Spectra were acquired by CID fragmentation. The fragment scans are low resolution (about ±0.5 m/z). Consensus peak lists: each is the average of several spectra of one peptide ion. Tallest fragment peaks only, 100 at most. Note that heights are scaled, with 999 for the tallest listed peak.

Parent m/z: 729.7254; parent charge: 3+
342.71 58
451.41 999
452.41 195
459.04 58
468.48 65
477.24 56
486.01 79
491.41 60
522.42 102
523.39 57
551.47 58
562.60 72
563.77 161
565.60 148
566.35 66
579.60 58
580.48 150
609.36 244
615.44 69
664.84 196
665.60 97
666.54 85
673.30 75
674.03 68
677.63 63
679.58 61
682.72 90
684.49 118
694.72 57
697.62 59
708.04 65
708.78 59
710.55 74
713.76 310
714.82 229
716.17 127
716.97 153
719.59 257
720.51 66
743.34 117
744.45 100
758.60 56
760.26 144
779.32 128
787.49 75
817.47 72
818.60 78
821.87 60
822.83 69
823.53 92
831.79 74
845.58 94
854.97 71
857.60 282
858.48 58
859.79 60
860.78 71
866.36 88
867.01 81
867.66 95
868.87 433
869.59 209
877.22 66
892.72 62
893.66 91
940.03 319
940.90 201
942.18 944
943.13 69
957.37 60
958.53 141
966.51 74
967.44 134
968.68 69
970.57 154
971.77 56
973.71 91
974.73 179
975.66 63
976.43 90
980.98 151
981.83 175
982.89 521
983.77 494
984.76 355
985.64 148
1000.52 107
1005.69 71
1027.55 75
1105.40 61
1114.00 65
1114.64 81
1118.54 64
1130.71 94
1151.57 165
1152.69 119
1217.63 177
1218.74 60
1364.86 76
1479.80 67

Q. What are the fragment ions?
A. 451.41: y1+, 868.87: b11++, 609.36: b7++, 452.41: y1+ isotope, 1217.63: b7+, 970.57: y5+, 580.48: y2+, 958.53: b5+, 845.58: b4+, 823.53: y4+, 1364.86: b8+, 615.44: y7++, 1479.80: b9+, 468.48: b1+, 1118.54: b6+, 1218.74: b7+ isotope, 971.77: y5+ isotope

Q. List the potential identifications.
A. [+304.2054]-YLYTLC[+57.0215]VFDQEK[+304.2054] [0.99]

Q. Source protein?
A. Large ribosomal subunit protein eL38z/eL38y (RPL38A, O22860), residues 41 to 52.